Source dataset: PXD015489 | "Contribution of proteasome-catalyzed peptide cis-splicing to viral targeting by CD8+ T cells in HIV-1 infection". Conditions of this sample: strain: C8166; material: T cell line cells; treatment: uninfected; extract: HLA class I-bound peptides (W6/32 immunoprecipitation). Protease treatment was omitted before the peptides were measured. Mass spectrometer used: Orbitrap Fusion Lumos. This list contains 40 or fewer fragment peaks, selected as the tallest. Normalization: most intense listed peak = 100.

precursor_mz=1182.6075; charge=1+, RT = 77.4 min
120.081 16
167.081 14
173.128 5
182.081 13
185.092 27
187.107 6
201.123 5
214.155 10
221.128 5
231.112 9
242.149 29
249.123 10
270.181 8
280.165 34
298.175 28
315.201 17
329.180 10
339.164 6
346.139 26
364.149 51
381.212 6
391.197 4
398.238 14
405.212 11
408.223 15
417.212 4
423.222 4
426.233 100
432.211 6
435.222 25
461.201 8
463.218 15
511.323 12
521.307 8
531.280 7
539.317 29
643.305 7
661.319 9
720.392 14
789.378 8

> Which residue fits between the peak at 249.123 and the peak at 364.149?
The spacing comes out at 115.026. That corresponds to aspartate (D), residue mass 115.027.

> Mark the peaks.
imm F at 120.081, y1 at 182.081, a2 at 221.128, b2 at 249.123, internal-PSI-H2O at 280.165, internal-PSI at 298.175, internal-SIQ at 329.180, b3 at 364.149, y3-H2O at 405.212, y3 at 423.222, internal-PSIQ at 426.233, a4 at 435.222, b4 at 463.218, internal-PSIQI at 539.317, y6 at 720.392

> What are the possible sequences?
FTDVPSIQIY (confidence 99%)

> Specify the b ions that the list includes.
b2, b3 and b4.

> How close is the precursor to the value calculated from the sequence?
Theoretical m/z 1182.6041; mass error +2.9 ppm.